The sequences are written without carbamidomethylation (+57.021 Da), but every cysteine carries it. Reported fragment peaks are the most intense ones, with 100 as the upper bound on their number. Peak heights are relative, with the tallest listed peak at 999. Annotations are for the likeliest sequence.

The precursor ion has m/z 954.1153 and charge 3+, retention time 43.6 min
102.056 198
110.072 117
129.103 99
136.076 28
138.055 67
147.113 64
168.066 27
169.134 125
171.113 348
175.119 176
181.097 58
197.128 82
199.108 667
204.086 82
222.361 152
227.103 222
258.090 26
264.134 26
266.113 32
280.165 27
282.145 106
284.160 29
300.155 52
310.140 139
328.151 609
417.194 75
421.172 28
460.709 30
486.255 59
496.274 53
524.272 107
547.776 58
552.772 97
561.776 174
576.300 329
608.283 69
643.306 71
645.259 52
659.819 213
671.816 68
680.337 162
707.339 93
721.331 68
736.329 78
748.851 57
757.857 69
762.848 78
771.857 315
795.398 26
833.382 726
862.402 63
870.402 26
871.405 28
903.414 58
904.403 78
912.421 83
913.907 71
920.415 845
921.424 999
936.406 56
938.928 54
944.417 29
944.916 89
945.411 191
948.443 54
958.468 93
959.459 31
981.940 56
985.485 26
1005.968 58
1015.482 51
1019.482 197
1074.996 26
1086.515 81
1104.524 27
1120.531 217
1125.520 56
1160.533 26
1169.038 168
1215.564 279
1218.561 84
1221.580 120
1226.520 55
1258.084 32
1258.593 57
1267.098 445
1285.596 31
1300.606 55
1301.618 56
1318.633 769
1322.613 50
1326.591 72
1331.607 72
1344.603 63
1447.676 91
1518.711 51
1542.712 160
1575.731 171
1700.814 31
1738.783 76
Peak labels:
* 147.113 = y1 +K
* 576.300 = y6
* 736.329 = y7 +C
* 833.382 = y8 +P
* 417.194 = y8^2
* 920.415 = y9 +S
* 460.709 = y9^2
* 1019.482 = y10 +V
* 1120.531 = y11 +T
* 1221.580 = y12 +T
* 1318.633 = y13 +P
* 659.819 = y13^2
* 1447.676 = y14 +E
* 1518.711 = y15 +A
* 1575.731 = y16 +G
* 1738.783 = y17 +Y
* 981.940 = y19^2 +SH
* 1074.996 = y21^2 +SV
* 1125.520 = y22^2 +T
* 1169.038 = y23^2 +S
* 1218.561 = y24^2 +V
* 1267.098 = y25^2 +P
* 1331.607 = y26^2 +E
* 199.108 = b2 +TP
* 328.151 = b3 +E
* 524.272 = b5 +PV
* 985.485 = b10
* 561.776 = b11^2 +H
* 1285.596 = b12 +Y
* 643.306 = b12^2
* 671.816 = b13^2 +G
* 707.339 = b14^2 +A
* 1542.712 = b15 +E
* 771.857 = b15^2
* 921.424 = b18^2 +PTT
* 129.103 = y1-H2O
* 1160.533 = y23-NH3^2
* 1258.084 = y25-H2O^2
* 1258.593 = y25-NH3^2
* 1322.613 = y26-H2O^2
* 181.097 = b2-H2O
* 310.140 = b3-H2O
* 1104.524 = b11-H2O
* 552.772 = b11-H2O^2
* 762.848 = b15-H2O^2
* 912.421 = b18-H2O^2
* 171.113 = a2
* 300.155 = a3
* 496.274 = a5
* 948.443 = p-NH3^3
* 169.134 = int PV-CO
* 197.128 = int PV
* 227.103 = int PE
* 258.090 = int PC
* 284.160 = int PVS
* 421.172 = int YGAE
* 486.255 = int PTTVS
* 102.056 = E immonium
* 110.072 = H immonium
* 136.076 = Y immonium
Best candidate: TPEPVSTSVSHYGAEPTTVSPCPSSSAK (0.99)
Modifications: only the fixed ones | Monoisotopic mass: 2859.3233 Da | Error: +0.3 ppm | Intensity explained: 78% | Protein's organism: Homo sapiens

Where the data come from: Organism(s): Homo sapiens. Experimental condition: material: bladder tissue; method: LC-MS/MS, Q Exactive HF. For these spectra the fragmentation method was HCD.